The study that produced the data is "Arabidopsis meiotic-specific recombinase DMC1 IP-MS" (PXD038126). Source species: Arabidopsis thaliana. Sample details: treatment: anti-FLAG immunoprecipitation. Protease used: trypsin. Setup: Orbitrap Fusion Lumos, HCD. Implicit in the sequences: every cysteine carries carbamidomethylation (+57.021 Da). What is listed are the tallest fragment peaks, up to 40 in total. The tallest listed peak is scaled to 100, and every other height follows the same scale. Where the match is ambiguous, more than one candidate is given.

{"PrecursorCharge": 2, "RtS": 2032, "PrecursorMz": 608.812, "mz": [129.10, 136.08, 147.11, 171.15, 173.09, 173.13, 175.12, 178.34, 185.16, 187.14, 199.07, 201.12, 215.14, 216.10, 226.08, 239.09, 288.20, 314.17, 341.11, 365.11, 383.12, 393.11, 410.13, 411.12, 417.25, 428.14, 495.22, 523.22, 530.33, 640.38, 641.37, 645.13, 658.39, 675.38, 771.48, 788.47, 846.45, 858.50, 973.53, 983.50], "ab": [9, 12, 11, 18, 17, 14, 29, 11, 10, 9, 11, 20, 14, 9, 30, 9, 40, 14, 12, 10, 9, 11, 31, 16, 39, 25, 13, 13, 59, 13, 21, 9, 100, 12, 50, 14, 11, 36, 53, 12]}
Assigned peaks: 173.13 int SL-CO, 175.12 y1, 201.12 int SL, 216.10 a2, 226.08 b2-H2O, 288.20 y2, 341.11 b3-H2O, 417.25 y3, 428.14 b4-H2O, 530.33 y4, 640.38 y5-H2O, 658.39 y5, 771.48 y6, 858.50 y7, 973.53 y8
Possible sequences:
#1 ENDSLQLELR - almost certain
Mods: none; Molecular formula: C50H85N15O20; Bonds covered: 8 of 9; Residues the ladder does not order: E1-N2